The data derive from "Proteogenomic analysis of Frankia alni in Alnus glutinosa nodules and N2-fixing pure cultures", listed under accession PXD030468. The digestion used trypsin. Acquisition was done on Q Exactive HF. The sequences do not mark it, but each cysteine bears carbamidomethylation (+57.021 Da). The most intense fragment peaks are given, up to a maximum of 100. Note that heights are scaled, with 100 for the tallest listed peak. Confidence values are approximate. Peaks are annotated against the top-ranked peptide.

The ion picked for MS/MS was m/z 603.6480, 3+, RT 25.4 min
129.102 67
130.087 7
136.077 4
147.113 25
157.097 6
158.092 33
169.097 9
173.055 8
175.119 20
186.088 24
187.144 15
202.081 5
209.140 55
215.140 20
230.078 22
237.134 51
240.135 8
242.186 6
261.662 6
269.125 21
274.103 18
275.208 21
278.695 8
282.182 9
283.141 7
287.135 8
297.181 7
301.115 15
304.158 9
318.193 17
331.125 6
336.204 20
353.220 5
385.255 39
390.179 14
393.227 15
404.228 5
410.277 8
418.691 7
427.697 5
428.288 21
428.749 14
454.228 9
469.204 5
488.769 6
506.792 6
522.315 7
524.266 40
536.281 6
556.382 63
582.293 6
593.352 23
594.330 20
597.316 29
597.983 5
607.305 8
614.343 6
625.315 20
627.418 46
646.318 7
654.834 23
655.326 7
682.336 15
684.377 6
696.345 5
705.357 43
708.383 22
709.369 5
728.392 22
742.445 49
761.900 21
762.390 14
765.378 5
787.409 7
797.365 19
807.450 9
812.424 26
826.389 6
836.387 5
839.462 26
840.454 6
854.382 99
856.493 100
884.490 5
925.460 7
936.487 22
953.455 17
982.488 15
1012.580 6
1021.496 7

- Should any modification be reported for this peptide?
  No reportable modification.

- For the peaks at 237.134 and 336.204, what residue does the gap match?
  Delta = 99.070; match: valine (V) (residue mass 99.068).

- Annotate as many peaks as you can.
  y1 147.113
y2 275.208
y5 556.382
y5 2+ 278.695
y6 627.418
y7 742.445
y8 856.493
y8 2+ 428.749
y10 1012.580
y10 2+ 506.792
b2 237.134
b3 336.204
b4 393.227
b5 524.266
b6 625.315
b7 682.336
b8 797.365
b9 854.382
b9 2+ 427.697
b10 953.455
y1-H2O 129.102
y1-NH3 130.087
y8-NH3 839.462
b3-H2O 318.193
b6-H2O 607.305
b6-H2O 2+ 304.158
b8-H2O 2+ 390.179
b9-H2O 2+ 418.691
a2 209.140
a6 597.316
a9 826.389
a10 925.460
precursor-NH3 3+ 597.983
int. VG 157.097
int. AP 169.097
int. GD 173.055
int. ND-CO 202.081
int. ND 230.078
int. APA 240.135
int. LK 242.186
int. TGD 274.103
int. PAL 282.182
int. NDA 301.115
int. TGDG 331.125
int. APAL 353.220
int. PALK 410.277

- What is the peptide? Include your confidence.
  {"HVVGMTGDGVNDAPALKK": 0.99}

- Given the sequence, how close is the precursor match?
  theoretical_mz=603.6490; error=-1.6 ppm.

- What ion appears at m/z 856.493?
  For m/z 856.493, the assignment is y8: the last 8 residues (NDAPALKK), charge 1+.

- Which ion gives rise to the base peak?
  It is y8 at m/z 856.493: the last 8 residues (NDAPALKK), charge 1+.

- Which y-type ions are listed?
  y1, y2, y5, y6, y7, y8 and y10.